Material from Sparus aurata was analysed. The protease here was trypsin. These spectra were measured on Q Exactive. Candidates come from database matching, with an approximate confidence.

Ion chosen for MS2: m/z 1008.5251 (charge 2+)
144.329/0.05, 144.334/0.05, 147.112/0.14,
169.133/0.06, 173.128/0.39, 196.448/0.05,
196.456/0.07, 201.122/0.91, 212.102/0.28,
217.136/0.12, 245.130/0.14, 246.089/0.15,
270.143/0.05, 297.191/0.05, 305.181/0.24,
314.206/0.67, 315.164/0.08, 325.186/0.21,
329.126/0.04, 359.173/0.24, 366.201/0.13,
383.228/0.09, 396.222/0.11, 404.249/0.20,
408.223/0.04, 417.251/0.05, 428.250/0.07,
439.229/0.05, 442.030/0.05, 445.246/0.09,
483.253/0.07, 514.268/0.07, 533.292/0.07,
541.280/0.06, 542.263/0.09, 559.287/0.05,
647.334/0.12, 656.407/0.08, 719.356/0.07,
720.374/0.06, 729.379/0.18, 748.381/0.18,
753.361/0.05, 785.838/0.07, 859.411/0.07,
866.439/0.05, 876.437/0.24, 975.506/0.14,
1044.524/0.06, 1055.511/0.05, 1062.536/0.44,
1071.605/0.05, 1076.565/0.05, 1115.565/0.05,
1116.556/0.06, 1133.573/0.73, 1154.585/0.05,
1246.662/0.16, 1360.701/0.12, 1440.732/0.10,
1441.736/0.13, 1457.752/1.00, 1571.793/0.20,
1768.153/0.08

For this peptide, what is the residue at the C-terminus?
Lysine, symbol K.

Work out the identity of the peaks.
y1 +K (147.112), y3 +GT (305.181), y4 +V (404.249), y5 +E (533.292), y6 +N (647.334), y7 +T (748.381), y8 +Q (876.437), y9 +V (975.506), y10 +S (1062.536), y11 +A (1133.573), y12 +I (1246.662), y13 +N (1360.701), y14 +P (1457.752), y14++ (729.379), y15 +N (1571.793), b2 +TV (201.122), b3 +L (314.206), b4 +M (445.246), b5 +N (559.287), y8-NH3 (859.411), y10-H2O (1044.524), y11-H2O (1115.565), y11-NH3 (1116.556), y14-NH3 (1440.732), y14-H2O++ (720.374), b5-H2O (541.280), b5-NH3 (542.263), b7-NH3 (753.361), b8-NH3 (866.439), a2 (173.128), a4 (417.251), NP internal (212.102), LM-CO internal (217.136), LM internal (245.130), MN internal (246.089), SVQ internal (315.164), PNI internal (325.186), LMN internal (359.173), PNIA internal (396.222), NPNI internal (439.229), PNIAS internal (483.253), y14-NH3 isotope (1441.736)

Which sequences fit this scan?
TVLMNPNIASVQTNEVGTK
Conf.: 99%

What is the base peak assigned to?
The identity of the m/z 1457.752 peak is y14: the last 14 residues (PNIASVQTNEVGTK), charge 1+.

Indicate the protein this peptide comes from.
Carbamoyl-phosphate synthase [ammonia], mitochondrial (CPS1, A0A671W8B0), residues 460 to 478.